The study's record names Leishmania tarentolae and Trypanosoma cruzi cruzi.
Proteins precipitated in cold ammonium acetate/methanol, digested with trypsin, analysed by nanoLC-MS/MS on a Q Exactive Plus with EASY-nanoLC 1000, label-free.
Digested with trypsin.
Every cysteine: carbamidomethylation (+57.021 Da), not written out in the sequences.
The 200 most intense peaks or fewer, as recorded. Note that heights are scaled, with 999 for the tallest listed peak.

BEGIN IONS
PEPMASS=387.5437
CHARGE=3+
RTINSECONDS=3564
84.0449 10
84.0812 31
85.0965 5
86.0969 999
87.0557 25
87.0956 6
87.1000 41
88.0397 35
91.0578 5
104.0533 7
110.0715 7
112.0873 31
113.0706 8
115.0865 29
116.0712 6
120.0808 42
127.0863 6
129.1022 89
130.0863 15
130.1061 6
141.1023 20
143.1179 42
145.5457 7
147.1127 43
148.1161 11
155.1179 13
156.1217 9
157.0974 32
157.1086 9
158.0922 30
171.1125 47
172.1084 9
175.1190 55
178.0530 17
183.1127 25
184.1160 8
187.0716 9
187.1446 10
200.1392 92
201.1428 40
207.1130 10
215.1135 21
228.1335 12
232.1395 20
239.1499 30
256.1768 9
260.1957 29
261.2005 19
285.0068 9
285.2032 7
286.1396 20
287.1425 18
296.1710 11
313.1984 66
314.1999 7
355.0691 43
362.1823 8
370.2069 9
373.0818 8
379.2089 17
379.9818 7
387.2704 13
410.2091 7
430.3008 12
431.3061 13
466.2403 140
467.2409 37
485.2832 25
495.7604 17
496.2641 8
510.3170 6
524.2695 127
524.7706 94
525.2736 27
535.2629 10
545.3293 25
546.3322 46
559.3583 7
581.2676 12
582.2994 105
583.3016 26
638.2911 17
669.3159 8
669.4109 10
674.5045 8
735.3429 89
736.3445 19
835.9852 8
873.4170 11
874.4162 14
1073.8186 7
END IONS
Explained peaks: 86.0969 imm L/I, 87.1000 imm L/I iso1, 112.0873 imm R-17, 120.0808 imm F, 129.1022 internal GV-28, 130.1061 internal GV-28 iso1, 143.1179 a2, 157.0974 internal GV, 157.1086 y1-18, 158.0922 y1-17, 171.1125 b2, 175.1190 y1, 215.1135 y2-17, 232.1395 y2, 256.1768 internal VR, 313.1984 internal GVR, 314.1999 internal GVR iso1, 362.1823 y3-17, 379.2089 y3, 466.2403 y4, 467.2409 y4 iso1, 495.7604 y9^2, 496.2641 y9^2 iso1, 524.2695 y10^2, 524.7706 y10^2 iso1, 525.2736 y10^2 iso2, 581.2676 y5, 638.2911 y6, 735.3429 y7, 736.3445 y7 iso1, 874.4162 y8-17
Interpretation: LGVRPGN(deam)SFGR (0.99)
Mods: deamidation on N7
Molecular formula: C50H81N17O15
Calculated mass: 1159.6098 Da
Cleavages seen: 9 of 10
Observed mass: 1159.609 Da
Residues whose order the peaks leave open: V3-R4